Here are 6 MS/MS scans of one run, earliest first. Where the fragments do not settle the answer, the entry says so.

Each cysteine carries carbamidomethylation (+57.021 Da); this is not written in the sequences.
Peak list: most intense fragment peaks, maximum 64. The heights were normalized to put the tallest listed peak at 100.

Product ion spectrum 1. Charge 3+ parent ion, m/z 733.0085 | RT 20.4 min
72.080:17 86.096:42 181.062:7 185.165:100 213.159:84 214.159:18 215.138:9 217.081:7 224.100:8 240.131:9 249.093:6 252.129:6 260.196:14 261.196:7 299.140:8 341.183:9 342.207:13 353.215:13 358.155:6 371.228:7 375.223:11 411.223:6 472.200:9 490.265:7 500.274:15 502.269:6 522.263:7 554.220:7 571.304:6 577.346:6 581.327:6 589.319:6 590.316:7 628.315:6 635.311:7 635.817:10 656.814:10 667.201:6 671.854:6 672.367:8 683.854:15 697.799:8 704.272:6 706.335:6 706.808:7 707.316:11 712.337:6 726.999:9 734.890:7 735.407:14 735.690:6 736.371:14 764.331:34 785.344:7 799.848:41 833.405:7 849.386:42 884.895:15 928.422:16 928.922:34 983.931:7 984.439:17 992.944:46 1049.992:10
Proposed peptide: VLESAVANAEHN(deam)EGADVDDLK (55%); alternatively VLESAVAN(deam)AEHNEGADVDDLK (35%)
Source protein: 50S ribosomal protein L22 (rplV, A0ABR6VD74)
What each peak is (best match): 72.080 Imm-V; 86.096 Imm-L/I; 185.165 a2; 213.159 b2; 217.081 internal ES; 260.196 y2; 342.207 b3; 375.223 y3; 411.223 b4-H2O; 500.274 b5; 571.304 y5-H2O; 581.327 b6-H2O; 589.319 y5; 707.316 y13^2; 726.999 prec-H2O^3; 764.331 y14^2; 799.848 y15^2; 849.386 y16^2; 884.895 y17^2; 928.422 y18^2; 928.922 y18^2+i; 983.931 y19-H2O^2; 984.439 y19-NH3^2; 992.944 y19^2

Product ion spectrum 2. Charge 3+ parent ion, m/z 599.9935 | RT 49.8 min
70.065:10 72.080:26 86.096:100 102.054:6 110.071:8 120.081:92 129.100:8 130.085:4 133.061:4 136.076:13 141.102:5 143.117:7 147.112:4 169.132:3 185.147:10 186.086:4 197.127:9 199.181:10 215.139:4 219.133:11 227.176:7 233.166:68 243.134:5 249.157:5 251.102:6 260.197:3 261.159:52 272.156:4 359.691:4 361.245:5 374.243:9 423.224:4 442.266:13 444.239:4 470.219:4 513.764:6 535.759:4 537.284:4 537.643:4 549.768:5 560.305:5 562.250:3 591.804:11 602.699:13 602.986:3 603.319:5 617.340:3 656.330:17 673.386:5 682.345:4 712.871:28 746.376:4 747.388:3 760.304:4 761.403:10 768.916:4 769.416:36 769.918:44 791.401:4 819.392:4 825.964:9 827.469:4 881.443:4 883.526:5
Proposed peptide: FLLLEGVHQN(deam)AVDTLK (90%)
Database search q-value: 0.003; Source protein: D-3-phosphoglycerate dehydrogenase (serA, A0A7L9GJQ3)
What each peak is: 72.080 Imm-V; 86.096 Imm-L/I; 102.054 Imm-E; 110.071 Imm-H; 120.081 Imm-F; 129.100 y1-H2O; 130.085 y1-NH3; 147.112 y1; 197.127 internal TL-H2O; 199.181 internal LL-CO; 215.139 internal TL; 227.176 internal LL; 233.166 a2; 243.134 internal LE; 260.197 y2; 261.159 b2; 361.245 y3; 374.243 b3; 513.764 y9^2; 591.804 y11^2; 603.319 b11-H2O^2; 656.330 y12^2; 673.386 b6; 712.871 y13^2; 761.403 y7; 769.416 y14^2; 769.918 y14^2+i

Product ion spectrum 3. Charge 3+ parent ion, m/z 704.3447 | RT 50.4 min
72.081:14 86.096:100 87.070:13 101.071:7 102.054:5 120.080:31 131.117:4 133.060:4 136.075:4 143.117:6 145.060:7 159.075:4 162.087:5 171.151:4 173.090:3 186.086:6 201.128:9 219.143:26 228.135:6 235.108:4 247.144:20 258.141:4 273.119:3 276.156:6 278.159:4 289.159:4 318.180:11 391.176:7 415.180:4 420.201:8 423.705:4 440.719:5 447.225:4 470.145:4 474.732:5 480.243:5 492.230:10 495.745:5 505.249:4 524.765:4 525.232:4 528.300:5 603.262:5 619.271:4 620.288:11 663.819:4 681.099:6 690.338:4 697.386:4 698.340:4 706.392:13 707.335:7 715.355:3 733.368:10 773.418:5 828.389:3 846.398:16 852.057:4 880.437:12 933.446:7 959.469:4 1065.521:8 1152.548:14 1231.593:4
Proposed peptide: VFAEN(deam)GINISGQFLQTDEK (95%)
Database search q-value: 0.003; Source protein: D-3-phosphoglycerate dehydrogenase (serA, A0ABR6VA89)
What each peak is: 72.081 Imm-V; 86.096 Imm-L/I; 101.071 Imm-Q; 102.054 Imm-E; 120.080 Imm-F; 145.060 internal SG; 186.086 internal GQ; 228.135 internal IN; 247.144 b2; 258.141 y2-H2O; 273.119 internal SGQ; 276.156 y2; 318.180 b3; 391.176 y3; 415.180 internal EN(deam)GI; 440.719 y7^2; 447.225 b4; 492.230 y4; 495.745 y8-H2O^2; 603.262 y5-NH3; 619.271 b6; 620.288 y5; 690.338 y12^2; 698.340 prec-H2O^3; 715.355 y6-H2O; 733.368 y6; 828.389 b8-H2O; 846.398 b8; 880.437 y7; 959.469 b9; 1065.521 y9; 1152.548 y10; 1231.593 b12

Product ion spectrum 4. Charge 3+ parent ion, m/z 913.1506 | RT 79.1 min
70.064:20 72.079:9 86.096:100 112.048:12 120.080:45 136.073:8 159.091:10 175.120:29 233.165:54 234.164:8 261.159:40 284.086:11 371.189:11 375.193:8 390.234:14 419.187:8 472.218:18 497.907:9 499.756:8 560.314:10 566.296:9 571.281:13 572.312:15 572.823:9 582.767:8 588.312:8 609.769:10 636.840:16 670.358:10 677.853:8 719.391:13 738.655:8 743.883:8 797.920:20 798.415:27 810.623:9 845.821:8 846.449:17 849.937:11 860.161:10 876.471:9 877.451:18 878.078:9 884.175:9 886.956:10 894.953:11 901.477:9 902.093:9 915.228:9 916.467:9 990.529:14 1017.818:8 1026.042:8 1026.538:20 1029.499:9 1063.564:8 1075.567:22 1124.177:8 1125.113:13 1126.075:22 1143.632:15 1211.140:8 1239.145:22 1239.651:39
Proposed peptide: IFGGNVVAAISHLGEEPSIN(deam)DLIGSVK (85%)
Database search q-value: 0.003; Source protein: ATP synthase gamma chain (atpG, A0ABR6V685)
What each peak is: 70.064 Imm-P; 72.079 Imm-V; 86.096 Imm-L/I; 120.080 Imm-F; 233.165 a2; 261.159 b2; 390.234 y4; 472.218 b5-NH3; 560.314 a6; 571.281 b6-NH3; 572.312 y11^2; 588.312 b6; 636.840 y12^2; 670.358 b7-NH3; 797.920 b16^2; 798.415 b16^2+i; 846.449 y8; 990.529 y19^2; 1026.042 y20^2; 1075.567 y21^2; 1125.113 y22^2; 1143.632 y11; 1239.145 y25^2; 1239.651 y25^2+i

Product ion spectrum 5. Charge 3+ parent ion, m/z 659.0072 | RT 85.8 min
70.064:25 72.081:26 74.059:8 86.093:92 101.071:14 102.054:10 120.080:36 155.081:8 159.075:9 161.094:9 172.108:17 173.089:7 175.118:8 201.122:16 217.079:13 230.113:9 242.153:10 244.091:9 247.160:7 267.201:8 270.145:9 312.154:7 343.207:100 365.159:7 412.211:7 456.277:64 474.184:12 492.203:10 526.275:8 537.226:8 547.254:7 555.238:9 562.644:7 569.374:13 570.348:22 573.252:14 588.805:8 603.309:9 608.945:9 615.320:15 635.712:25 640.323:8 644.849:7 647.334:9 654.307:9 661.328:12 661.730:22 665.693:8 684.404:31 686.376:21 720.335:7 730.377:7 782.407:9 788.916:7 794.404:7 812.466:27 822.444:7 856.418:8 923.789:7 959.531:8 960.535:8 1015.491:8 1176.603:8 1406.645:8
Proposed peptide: GTAEDVLLSEFQDLLPAR via the M+1 peak (99%)
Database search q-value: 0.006; Source protein: A-factor biosynthesis hotdog domain-containing protein (HU747_04165, A0ABR6V3J8)
What each peak is: 70.064 Imm-P; 72.081 Imm-V; 74.059 Imm-T; 101.071 Imm-Q; 102.054 Imm-E; 120.080 Imm-F; 159.075 b2; 172.108 y3^2; 175.118 y1; 230.113 b3; 343.207 y3; 474.184 b5; 555.238 b6-H2O; 569.374 y5; 573.252 b6; 644.849 y11^2; 684.404 y6; 812.466 y7; 959.531 y8; 960.535 y8+i; 1015.491 b10

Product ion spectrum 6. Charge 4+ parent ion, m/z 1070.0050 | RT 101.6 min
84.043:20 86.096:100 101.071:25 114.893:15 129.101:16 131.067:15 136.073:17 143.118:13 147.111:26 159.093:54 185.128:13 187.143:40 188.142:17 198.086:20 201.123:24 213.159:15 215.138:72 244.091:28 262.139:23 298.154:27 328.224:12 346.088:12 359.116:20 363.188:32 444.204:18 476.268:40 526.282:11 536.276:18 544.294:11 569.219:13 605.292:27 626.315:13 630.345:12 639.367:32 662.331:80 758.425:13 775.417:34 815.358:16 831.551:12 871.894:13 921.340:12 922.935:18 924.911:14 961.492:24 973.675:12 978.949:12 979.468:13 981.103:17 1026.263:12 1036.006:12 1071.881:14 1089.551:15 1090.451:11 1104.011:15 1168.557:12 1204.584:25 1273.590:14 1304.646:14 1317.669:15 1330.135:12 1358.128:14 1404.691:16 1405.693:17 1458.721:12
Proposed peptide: TLLDTLTDDRPTDPCELLQDDDLSQSIDQWLGELTDK via the M+2 peak (85%)
Source protein: RNA polymerase sigma factor RpoS (rpoS, A0ABR6VBG7)
What each peak is: 84.043 Imm-E-H2O; 86.096 Imm-L/I; 101.071 Imm-Q; 129.101 y1-H2O; 147.111 y1; 159.093 Imm-W; 187.143 a2; 201.123 internal LS; 215.138 b2; 244.091 internal QD; 262.139 y2; 328.224 b3; 346.088 internal DDD; 359.116 internal QDD; 363.188 y3; 444.204 internal DLSQ; 476.268 y4; 526.282 b5-H2O; 536.276 y9-H2O^2; 544.294 b5; 639.367 b6-H2O; 662.331 y6; 758.425 b7; 775.417 y7; 961.492 y8; 978.949 b17^2; 1089.551 y9; 1204.584 y10; 1317.669 y11; 1404.691 y12; 1405.693 y12+i

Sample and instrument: The sample analysed here came from Pseudomonas taiwanensis. The proteins underwent trypsin digestion. Mass spectrometer used: 6550 iFunnel Q-TOF LC/MS.